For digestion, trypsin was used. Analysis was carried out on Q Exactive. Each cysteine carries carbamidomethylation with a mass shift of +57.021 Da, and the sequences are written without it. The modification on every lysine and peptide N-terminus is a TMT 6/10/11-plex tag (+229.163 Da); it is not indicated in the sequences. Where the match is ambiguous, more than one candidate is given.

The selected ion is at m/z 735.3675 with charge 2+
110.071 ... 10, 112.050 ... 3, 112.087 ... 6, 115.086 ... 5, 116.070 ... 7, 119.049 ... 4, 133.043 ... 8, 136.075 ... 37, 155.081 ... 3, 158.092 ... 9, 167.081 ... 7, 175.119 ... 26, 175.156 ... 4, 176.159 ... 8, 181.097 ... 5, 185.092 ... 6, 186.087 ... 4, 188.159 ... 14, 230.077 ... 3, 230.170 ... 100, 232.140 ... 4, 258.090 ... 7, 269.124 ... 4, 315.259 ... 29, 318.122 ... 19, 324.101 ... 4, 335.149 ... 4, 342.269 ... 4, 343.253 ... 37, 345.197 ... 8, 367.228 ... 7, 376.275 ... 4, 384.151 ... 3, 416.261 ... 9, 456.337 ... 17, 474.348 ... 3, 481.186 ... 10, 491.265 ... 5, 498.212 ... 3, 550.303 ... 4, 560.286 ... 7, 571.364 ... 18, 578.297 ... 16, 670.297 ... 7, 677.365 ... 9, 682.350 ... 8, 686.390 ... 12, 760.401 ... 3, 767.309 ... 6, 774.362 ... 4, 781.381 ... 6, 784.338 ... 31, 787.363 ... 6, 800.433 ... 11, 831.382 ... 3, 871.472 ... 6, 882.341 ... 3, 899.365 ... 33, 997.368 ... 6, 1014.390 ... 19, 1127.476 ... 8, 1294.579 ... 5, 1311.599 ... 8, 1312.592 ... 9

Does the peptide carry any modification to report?
Yes, deamidation on N3.

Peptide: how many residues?
Residue count: 10.

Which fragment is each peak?
- 175.119: y1
- 335.149: y2
- 498.212: y3
- 670.297: y5
- 784.338: y6
- 899.365: y7
- 1014.390: y8
- 1127.476: y9
- 343.253: b1
- 456.337: b2
- 571.364: b3
- 686.390: b4
- 800.433: b5
- 871.472: b6
- 158.092: y1-17
- 318.122: y2-17
- 481.186: y3-17
- 767.309: y6-17
- 882.341: y7-17
- 997.368: y8-17
- 315.259: a1
- 186.087: internal-NA
- 230.077: internal-DN
- 324.101: internal-YC
- 112.087: imm R-17
- 133.043: imm C(cam)
- 136.075: imm Y
- 230.170: cleaved tag

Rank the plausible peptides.
- IIN(+0.98)DNATYCR	confident, 99%

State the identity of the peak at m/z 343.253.
m/z 343.253: b1, the first residue (I), charge 1+.